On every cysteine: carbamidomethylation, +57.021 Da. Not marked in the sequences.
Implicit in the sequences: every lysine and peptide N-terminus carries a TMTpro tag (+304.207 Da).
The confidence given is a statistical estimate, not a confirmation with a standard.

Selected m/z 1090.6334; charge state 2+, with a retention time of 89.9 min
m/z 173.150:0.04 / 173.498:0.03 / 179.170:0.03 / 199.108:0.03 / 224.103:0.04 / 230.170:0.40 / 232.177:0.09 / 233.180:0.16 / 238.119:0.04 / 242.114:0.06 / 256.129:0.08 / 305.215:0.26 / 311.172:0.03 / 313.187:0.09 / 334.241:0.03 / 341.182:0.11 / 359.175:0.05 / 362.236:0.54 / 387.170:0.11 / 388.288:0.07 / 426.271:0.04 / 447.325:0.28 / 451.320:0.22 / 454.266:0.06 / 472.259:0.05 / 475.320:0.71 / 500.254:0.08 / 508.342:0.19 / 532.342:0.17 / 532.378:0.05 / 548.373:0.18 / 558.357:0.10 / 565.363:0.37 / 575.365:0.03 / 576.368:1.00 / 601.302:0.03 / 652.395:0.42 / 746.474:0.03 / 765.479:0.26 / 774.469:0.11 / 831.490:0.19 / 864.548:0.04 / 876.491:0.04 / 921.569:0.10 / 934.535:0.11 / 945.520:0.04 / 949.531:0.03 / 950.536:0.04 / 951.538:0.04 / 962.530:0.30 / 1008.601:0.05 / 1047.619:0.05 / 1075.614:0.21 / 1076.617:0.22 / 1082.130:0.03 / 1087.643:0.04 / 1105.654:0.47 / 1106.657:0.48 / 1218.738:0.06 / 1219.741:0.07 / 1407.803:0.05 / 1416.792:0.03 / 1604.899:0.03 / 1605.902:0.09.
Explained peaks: y1 = 451.320 | y2 = 508.342 | y3 = 565.363 | y4 = 652.395 | y5 = 765.479 | y6 = 864.548 | y7 = 921.569 | y8 = 1008.601 | y9 = 1105.654 | y10 = 1218.738 | y14 = 1604.899 | b1 = 362.236 | b2 = 475.320 | b3 = 576.368 | b5 = 774.469 | b6 = 831.490 | b7 = 962.530 | b8 = 1075.614 | y9-H2O = 1087.643 | b3-H2O = 558.357 | a1 = 334.241 | a2 = 447.325 | a3 = 548.373 | a5 = 746.474 | a7 = 934.535 | a8 = 1047.619 | precursor-NH3²⁺ = 1082.130 | int. TP = 199.108 | int. PSG-H2O = 224.103 | int. PTG-H2O = 238.119 | int. PSG = 242.114 | int. PTG = 256.129 | int. PSGV = 341.182 | int. PTGM = 387.170 | int. PSGVL = 454.266 | int. PTGML = 500.254 | intact tag = 305.215 | b8 isotope = 1076.617 | y9 isotope = 1106.657 | y10 isotope = 1219.741
Candidate sequences:
* GLTPTGMLPSGVLSGGK | near certain
Mods: only the fixed ones
Chemical formula: C84[13C]14H168N20[15N]4O28S
Calculated mass: 2179.2532 Da
Mass error: -0.4 ppm
Explained intensity: 82%

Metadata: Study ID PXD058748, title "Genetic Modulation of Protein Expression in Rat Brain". The sample was sourced from Rattus norvegicus. The digest was prepared with trypsin. The instrument in this experiment was Orbitrap Fusion; ions were fragmented by HCD.